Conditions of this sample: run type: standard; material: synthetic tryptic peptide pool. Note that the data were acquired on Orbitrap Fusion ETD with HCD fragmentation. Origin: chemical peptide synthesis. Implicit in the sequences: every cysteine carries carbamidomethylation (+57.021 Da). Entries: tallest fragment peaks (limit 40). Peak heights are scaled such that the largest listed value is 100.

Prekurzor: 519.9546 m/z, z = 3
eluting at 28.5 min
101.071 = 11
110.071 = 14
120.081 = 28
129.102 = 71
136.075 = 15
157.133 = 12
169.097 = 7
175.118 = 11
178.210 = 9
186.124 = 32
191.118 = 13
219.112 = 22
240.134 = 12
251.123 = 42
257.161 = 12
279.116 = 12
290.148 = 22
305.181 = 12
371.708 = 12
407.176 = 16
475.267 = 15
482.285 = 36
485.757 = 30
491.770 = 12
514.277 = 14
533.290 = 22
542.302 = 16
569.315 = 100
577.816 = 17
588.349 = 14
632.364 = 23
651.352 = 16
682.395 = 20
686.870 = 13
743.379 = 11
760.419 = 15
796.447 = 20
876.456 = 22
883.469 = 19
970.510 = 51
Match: GKAFAISSNLSGHLR
Certainty: almost certain, 99%
Modified residues: none
Formula: C68H112N22O20
Error: -0.2 ppm
Matched intensity: 69%
Bonds covered: 11 of 14
Precursor neutral mass: 1556.842 Da
Termini: one end was not made by the enzyme
Residues whose order the peaks leave open: G1-K2, G12-L14
What each peak is: 569.315: y5, 970.510: y9, 482.285: y4, 186.124: b2, 485.757: y9 2+, 120.081: b3-H2O 2+, 876.456: b9, 219.112: int(AF), 290.148: int(AFA), 533.290: y10-H2O 2+, 796.447: y7, 682.395: y6, 883.469: y8, 577.816: y11 2+, 651.352: y12 2+, 542.302: y10 2+, 475.267: b5, 110.071: Imm-H, 588.349: b6, 514.277: precursor-NH3 3+, 686.870: y13 2+, 191.118: int(AF-CO), 257.161: b3, 240.134: b3-NH3, 175.118: y1, 169.097: b2-NH3